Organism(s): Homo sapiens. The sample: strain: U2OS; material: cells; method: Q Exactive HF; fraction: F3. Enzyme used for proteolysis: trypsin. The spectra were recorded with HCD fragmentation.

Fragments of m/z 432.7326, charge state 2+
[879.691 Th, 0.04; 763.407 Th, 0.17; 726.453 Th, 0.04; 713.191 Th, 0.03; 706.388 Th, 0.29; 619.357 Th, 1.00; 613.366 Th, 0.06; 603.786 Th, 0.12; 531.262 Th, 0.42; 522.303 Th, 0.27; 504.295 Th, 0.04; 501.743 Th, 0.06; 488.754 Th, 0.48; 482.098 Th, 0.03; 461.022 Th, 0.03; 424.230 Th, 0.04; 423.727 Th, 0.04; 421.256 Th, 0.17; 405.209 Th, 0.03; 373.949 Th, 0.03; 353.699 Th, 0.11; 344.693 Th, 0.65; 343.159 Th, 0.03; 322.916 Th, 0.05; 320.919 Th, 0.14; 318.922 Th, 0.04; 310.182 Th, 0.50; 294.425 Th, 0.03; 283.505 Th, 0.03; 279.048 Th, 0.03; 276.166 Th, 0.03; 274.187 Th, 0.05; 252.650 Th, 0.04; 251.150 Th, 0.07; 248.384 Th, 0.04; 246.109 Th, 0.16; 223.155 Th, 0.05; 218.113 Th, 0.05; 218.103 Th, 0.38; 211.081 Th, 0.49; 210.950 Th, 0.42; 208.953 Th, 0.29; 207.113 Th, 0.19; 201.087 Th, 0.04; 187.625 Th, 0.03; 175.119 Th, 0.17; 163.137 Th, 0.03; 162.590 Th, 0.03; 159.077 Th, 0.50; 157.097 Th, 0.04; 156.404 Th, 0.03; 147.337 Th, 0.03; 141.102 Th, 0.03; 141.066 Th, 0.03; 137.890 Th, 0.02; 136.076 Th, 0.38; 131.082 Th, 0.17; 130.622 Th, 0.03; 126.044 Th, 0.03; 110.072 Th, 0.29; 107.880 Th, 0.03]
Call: TGSPTFVR, 0.99
Modifications: none; Calculated monoisotopic mass: 863.4501 Da; Mass error: +0.6 ppm; Share of listed intensity explained: 48%; Backbone bonds with an ion: 7 of 7; From protein: Histone lysine demethylase PHF8 (PHF8, Q9UPP1); Position in protein: 118-125; Protein's organism: Homo sapiens; Measured neutral mass: 863.451 Da; Order not shown by the fragments: none
Peak identities: y1 175.119, y2 274.187, y3 421.256, y4 522.303, y5 619.357, y5(2+) 310.182, y6 706.388, y6(2+) 353.699, y7 763.407, b2 159.077, b3 246.109, b4 343.159, y4-18 504.295, y4-18(2+) 252.650, y6-18(2+) 344.693, b2-18 141.066, a2 131.082, a3 218.113, prec-18(2+) 423.727